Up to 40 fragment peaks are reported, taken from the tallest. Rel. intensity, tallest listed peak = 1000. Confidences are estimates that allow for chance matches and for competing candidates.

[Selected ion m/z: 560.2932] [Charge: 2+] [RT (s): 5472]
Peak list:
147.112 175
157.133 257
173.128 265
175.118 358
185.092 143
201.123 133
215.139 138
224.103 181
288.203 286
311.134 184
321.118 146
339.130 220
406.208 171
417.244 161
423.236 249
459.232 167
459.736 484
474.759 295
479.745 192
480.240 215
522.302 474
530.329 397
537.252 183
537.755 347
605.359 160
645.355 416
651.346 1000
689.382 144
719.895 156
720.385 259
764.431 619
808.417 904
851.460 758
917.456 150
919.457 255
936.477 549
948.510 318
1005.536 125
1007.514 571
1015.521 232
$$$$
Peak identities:
y(1): 175.118
y(3): 423.236
y(4): 522.302
y(5): 651.346
y(6): 764.431
y(7): 851.460
y(8): 948.510
y(8)^2: 474.759
y(9): 1005.536
y(3)-17: 406.208
b(4)-17: 339.130
Top candidate: NGPSLEVTFR
Posterior probability: 99%
Other candidates: none close
Modifications: none
Chemical formula: C49H78N14O16
Monoisotopic mass: 1118.5720 Da
Mass error: -0.2 ppm
Backbone bonds with an ion: 8 of 9
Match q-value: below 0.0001
Source protein: 6-carboxy-5,6,7,8-tetrahydropterin synthase (Bd1864, Q6MLZ0)
Protein's organism: Bdellovibrio bacteriovorus
Measured neutral mass: 1118.572 Da

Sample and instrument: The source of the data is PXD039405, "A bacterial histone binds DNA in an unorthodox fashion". Recorded for this sample: organism: Bdellovibrio bacteriovorus; material: cells; extract: whole cell extract; method: Q Exactive, HCD, 120 min gradient. The sample was digested using trypsin. Fragmentation mode: HCD.